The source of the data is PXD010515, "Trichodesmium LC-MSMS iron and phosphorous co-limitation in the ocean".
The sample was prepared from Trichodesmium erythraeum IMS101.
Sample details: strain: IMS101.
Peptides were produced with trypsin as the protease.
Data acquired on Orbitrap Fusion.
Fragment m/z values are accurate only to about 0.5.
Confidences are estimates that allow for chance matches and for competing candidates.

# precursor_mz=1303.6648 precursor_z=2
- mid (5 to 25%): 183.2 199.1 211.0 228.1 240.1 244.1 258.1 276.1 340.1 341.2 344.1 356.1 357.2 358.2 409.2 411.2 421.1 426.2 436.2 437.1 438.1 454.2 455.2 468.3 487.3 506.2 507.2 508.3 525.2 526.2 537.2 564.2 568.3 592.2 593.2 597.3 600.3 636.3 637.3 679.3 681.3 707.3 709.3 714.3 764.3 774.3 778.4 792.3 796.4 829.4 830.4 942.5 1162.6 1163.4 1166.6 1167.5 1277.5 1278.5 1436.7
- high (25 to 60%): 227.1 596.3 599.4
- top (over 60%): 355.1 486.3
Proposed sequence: SLPEQVAAIYSGIN[Deamidated]GYLDDIPLEK - 85% or something unlisted - 15%
Elemental formula: C118H184N26O40 | Precursor mass error: -0.5 ppm | Intensity explained: 41% | Bonds covered: 9 of 23 | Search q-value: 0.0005 | Species: Trichodesmium erythraeum | Observed mass: 2605.315 Da
Annotation: 183.2 [b2-18] | 258.1 [y2-18] | 276.1 [y2] | 409.2 [b4-18] | 468.3 [y4-18] | 486.3 [y4] | 487.3 [y4 M+1] | 537.2 [b5-18] | 599.4 [y5] | 600.3 [y5 M+1] | 636.3 [b6-18] | 707.3 [b7-18] | 714.3 [y6] | 778.4 [b8-18] | 796.4 [b8] | 829.4 [y7] | 942.5 [y8] | 1162.6 [y10] | 1163.4 [y10 M+1] | 1277.5 [y11] | 1278.5 [y11 M+1]